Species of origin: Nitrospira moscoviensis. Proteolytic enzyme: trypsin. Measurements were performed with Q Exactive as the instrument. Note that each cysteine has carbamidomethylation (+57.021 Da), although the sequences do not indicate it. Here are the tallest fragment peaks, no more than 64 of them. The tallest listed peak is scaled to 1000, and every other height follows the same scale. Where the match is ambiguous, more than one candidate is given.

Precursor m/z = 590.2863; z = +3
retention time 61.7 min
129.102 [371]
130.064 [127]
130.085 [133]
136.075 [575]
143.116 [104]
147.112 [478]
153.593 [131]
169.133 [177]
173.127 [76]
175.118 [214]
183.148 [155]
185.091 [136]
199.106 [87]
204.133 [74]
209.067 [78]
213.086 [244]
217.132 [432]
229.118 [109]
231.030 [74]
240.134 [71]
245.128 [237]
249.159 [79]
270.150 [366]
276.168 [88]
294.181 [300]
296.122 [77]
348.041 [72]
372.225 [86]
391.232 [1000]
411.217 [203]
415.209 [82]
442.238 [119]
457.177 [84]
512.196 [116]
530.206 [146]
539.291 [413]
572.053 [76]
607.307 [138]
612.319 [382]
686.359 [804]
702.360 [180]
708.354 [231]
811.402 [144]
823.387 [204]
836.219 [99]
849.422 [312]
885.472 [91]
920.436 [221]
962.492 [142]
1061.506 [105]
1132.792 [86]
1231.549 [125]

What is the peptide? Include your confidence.
FPVRADYPN[+0.9840]TTDPFK (99%)

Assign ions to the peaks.
391.232 y(3), 686.359 b(6), 136.075 imm. Y, 147.112 y(1), 217.132 a(2), 539.291 PVRAD internal, 129.102 y(1)-H2O, 849.422 b(7), 294.181 y(2), 213.086 PN[+0.9840] internal, 245.128 b(2), 708.354 y(6), 920.436 y(8), 823.387 y(7), 702.360 PVRADY internal, 530.206 PN[+0.9840]TTD internal, 811.402 y(14)^2, 607.307 y(5), 185.091 PN[+0.9840]-CO internal, 130.085 y(1)-NH3, 442.238 VRAD internal, 1061.506 b(9), 276.168 y(2)-H2O

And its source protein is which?
Cyanate hydratase (cynS, A0A0K2GAS4), residues 70 to 84.

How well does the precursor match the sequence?
The calculated value is m/z 590.2895, and the resulting error is -5.5 ppm.